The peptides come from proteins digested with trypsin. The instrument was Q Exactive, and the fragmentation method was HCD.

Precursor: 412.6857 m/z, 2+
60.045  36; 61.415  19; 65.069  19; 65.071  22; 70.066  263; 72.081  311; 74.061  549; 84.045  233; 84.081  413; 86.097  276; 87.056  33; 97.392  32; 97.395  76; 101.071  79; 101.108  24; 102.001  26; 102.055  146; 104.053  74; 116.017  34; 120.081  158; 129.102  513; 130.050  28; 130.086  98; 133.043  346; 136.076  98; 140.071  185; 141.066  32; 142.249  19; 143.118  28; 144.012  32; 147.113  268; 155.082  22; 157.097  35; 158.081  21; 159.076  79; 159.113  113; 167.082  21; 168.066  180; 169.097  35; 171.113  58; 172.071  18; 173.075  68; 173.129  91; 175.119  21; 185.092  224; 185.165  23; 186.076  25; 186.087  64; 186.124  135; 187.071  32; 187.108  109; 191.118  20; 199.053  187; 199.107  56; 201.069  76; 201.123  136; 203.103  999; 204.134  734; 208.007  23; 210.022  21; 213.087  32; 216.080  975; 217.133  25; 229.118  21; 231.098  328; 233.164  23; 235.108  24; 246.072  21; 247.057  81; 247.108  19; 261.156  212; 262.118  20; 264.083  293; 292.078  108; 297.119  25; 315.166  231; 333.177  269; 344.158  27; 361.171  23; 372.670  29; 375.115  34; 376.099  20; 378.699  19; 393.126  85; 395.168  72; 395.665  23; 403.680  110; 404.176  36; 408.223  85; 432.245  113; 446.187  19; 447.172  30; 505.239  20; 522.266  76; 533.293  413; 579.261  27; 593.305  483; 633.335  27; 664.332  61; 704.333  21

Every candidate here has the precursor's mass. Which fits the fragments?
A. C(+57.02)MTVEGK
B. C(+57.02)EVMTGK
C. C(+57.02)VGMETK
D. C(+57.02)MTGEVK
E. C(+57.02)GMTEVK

A, which is C(+57.02)MTVEGK.

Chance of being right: 0.99
Labelled peaks:
  72.08 immonium V
  74.06 immonium T
  84.05 immonium E-H2O
  84.08 immonium K-NH3
  101.11 immonium K
  102.06 immonium E
  104.05 immonium M
  129.10 y(1)-H2O
  130.09 y(1)-NH3
  133.04 a(1)
  147.11 y(1)
  186.12 y(2)-H2O
  187.11 y(2)-NH3
  204.13 y(2)
  264.08 a(2)
  292.08 b(2)
  315.17 y(3)-H2O
  333.18 y(3)
  375.12 b(3)-H2O
  393.13 b(3)
  403.68 parent-H2O++
  404.18 parent-NH3++
  432.25 y(4)
  533.29 y(5)
  664.33 y(6)